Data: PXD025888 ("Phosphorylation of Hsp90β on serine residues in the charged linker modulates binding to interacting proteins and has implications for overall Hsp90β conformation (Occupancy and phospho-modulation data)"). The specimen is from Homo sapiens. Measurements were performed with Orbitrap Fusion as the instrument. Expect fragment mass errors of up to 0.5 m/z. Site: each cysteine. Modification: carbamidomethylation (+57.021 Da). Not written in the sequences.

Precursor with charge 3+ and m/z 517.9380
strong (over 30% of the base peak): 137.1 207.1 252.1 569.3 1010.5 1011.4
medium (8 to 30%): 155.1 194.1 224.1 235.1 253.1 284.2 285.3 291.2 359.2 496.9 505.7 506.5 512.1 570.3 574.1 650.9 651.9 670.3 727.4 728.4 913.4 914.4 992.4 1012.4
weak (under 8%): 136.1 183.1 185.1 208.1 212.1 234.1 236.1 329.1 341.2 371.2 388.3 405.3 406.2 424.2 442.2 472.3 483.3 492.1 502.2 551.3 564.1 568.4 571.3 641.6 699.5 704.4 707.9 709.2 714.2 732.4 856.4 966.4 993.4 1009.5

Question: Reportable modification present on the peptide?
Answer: Yes, namely a heavy SILAC label on K5 and a heavy SILAC label on R15.

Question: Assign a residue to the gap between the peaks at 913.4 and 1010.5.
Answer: Gap: 97.1 | Match: proline (P) | Residue mass: 97.1

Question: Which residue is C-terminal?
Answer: Arginine (R).

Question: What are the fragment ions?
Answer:
mz,ion
185.1,y1
359.2,y3
472.3,y4
569.3,y5
285.3,y5²⁺
670.3,y6
727.4,y7
856.4,y8
913.4,y9
1010.5,y10
505.7,y10²⁺
574.1,y11²⁺
650.9,y13²⁺
707.9,y14²⁺
252.1,b2
406.2,b4
492.1,b10²⁺
341.2,y3-H2O
551.3,y5-H2O
992.4,y10-H2O
496.9,y10-H2O²⁺
234.1,b2-H2O
235.1,b2-NH3
388.3,b4-H2O
966.4,b10-NH3
483.3,b10-H2O²⁺
224.1,a2
512.1,precursor-H2O³⁺
570.3,y5+i
728.4,y7+i
914.4,y9+i
1011.4,y10+i

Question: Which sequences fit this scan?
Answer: HNPGK[Label:13C(6)15N(2)]PGEGTPISSR[Label:13C(6)15N(4)]
Reliability: 99%
Not ruled out: -

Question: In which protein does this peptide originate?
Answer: Zinc finger CCCH domain-containing protein 7B (ZC3H7B, Q9UGR2), residues 809 to 823.

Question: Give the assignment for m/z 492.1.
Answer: Ion b10²⁺ is the peak at m/z 492.1: the first 10 residues (HNPGKPGEGT), charge 2+.

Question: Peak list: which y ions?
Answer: y1, y3, y4, y5, y6, y7, y8, y9, y10, y11, y13 and y14.

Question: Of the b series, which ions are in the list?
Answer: b2, b4 and b10.